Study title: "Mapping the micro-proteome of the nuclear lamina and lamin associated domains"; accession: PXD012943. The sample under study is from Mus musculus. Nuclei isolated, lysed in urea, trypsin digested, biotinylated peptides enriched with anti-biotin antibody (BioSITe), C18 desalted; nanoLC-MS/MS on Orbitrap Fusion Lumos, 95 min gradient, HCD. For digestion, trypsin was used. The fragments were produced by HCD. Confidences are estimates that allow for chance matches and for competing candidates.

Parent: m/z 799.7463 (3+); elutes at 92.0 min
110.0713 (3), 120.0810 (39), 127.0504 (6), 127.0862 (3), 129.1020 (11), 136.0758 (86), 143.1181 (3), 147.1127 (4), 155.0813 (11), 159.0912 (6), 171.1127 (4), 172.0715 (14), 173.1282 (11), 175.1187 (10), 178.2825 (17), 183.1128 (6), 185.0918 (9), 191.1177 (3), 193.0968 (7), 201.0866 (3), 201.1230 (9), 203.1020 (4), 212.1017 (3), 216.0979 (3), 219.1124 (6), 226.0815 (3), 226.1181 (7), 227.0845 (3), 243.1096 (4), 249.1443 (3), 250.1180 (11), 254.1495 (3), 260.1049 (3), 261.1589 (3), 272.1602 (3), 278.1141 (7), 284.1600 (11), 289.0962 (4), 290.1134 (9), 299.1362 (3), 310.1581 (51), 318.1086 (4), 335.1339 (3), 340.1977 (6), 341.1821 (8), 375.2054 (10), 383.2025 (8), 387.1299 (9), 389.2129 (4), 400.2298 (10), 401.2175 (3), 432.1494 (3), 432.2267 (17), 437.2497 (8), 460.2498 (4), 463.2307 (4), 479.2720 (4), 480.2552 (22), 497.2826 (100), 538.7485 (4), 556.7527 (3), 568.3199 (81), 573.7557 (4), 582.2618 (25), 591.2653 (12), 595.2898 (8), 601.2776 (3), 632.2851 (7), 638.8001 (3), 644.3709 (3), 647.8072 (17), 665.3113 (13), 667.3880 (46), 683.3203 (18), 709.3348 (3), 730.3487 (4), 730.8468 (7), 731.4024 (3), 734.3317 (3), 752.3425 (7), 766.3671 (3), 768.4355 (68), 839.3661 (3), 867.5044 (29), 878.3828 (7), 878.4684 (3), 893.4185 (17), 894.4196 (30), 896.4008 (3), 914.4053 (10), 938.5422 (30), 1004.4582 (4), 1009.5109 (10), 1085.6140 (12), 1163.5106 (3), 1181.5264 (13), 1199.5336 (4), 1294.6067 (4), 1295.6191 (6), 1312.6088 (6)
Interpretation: EAAGK[+226.0776]SSGPTSLFAVTVAPPGAR
Probability: 90%
Modified residues: biotinylation on K5; Chemical formula: C105H169N29O33S; Calculated monoisotopic mass: 2396.2158 Da; Matched intensity: 56%; Bond coverage: 14 of 22; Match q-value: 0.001; Source protein: Heterogeneous nuclear ribonucleoprotein U (Hnrnpu, Q8VEK3); Species: Mus musculus; Order taken from the database: E1-A2, A3-K5, S6-G8, P9-T10, P20-A22
Interpreted peaks: 120.0810 = imm. F, 127.0862 = int. GP-28, 143.1181 = int. AV-28, 155.0813 = int. GP, 171.1127 = int. AV, 173.1282 = int. SL-28, 175.1187 = y1, 183.1128 = int. SL-18, 191.1177 = int. FA-28, 201.0866 = b2, 201.1230 = int. SL, 219.1124 = int. FA, 226.1181 = int. PGA, 249.1443 = y5^2, 254.1495 = int. AVT-18, 261.1589 = int. LF, 272.1602 = int. AVT, 383.2025 = y4-17, 400.2298 = y4, 480.2552 = y5-17, 497.2826 = y5, 556.7527 = b10^2, 568.3199 = y6, 591.2653 = b11-18^2, 647.8072 = b12-18^2, 665.3113 = b5-18, 667.3880 = y7, 683.3203 = b5, 730.3487 = b13^2, 730.8468 = b13^2 isotope, 752.3425 = b6-18, 768.4355 = y8, 839.3661 = b7-18, 867.5044 = y9, 896.4008 = b8-18, 914.4053 = b8, 938.5422 = y10, 1085.6140 = y11, 1181.5264 = b11-18, 1199.5336 = b11, 1294.6067 = b12-18, 1312.6088 = b12